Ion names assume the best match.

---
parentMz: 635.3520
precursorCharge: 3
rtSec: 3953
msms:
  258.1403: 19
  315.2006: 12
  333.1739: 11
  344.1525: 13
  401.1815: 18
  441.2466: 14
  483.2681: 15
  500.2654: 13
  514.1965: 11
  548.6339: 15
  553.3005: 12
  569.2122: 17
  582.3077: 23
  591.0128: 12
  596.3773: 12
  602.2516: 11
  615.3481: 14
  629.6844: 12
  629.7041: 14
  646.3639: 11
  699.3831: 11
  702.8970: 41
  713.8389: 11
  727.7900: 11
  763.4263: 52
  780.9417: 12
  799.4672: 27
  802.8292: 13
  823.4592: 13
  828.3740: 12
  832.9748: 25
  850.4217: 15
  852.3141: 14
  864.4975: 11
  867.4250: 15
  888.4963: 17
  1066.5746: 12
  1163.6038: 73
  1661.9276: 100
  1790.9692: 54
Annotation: 315.2006 [y3] | 763.4263 [y7] | 1066.5746 [y10] | 1163.6038 [y11] | 582.3077 [y11(2+)] | 646.3639 [y12(2+)] | 702.8970 [y13(2+)] | 780.9417 [y15(2+)] | 1661.9276 [y16] | 1790.9692 [y17] | 500.2654 [b5] | 629.6844 [precursor-NH3(3+)] | 401.1815 [internal PGM(ox)V]
Ranked matches:
* IETGVLKPGM(ox)VLTFSPAK [firm, 99%]
Mods: oxidation on M10
Elemental formula: C87H146N20O25S
Theoretical neutral mass: 1903.0489 Da
Intensity explained: 53%
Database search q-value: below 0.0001

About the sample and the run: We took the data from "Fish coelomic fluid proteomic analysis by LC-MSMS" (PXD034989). Cleaved with trypsin. Run on timsTOF Pro.